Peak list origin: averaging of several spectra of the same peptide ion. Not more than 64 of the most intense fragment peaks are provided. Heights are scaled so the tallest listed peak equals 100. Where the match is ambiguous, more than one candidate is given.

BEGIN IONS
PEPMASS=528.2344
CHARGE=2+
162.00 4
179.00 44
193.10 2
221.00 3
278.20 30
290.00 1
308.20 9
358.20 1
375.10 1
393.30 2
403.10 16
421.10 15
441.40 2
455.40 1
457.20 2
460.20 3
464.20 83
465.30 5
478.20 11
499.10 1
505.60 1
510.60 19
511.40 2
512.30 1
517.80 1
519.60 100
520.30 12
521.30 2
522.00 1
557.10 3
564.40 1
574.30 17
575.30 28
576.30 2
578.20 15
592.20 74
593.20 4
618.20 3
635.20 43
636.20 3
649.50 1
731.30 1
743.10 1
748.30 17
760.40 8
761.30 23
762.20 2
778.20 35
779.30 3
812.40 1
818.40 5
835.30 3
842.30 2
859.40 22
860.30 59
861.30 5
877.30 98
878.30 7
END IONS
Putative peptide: GYSLGNWVC(cam)
Reliability: 0.99
Not ruled out: nothing close
Formula: C47H66N12O14S | Calculated mass: 1054.4542 Da | Share of listed intensity explained: 85% | Bonds covered: 7 of 8 | Protein match: Lysozyme C (LYZ, P00698) | Position in protein: 40-48 | Species: Gallus gallus
Peak assignments: 519.60: precursor-H2O++, 877.30: b8, 464.20: y3, 592.20: b6, 179.00: y1, 635.20: y5, 778.20: b7, 278.20: y2, 575.30: b6-NH3, 761.30: b7-NH3, 859.40: b8-H2O, 574.30: b6-H2O, 748.30: y6, 403.10: b4-H2O, 578.20: y4, 421.10: b4, 478.20: b5, 308.20: b3, 760.40: b7-H2O, 878.30: b8 isotope, 818.40: y7-NH3, 465.30: y3 isotope, 593.20: b6 isotope, 162.00: y1-NH3, 636.20: y5 isotope, 835.30: y7, 221.00: b2, 618.20: y5-NH3, 460.20: b5-H2O, 779.30: b7 isotope, 762.20: b7-NH3 isotope, 576.30: b6-NH3 isotope

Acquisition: The sample comes from Gallus gallus. Fragmentation type: CID. Fragment tolerance: 0.5 m/z.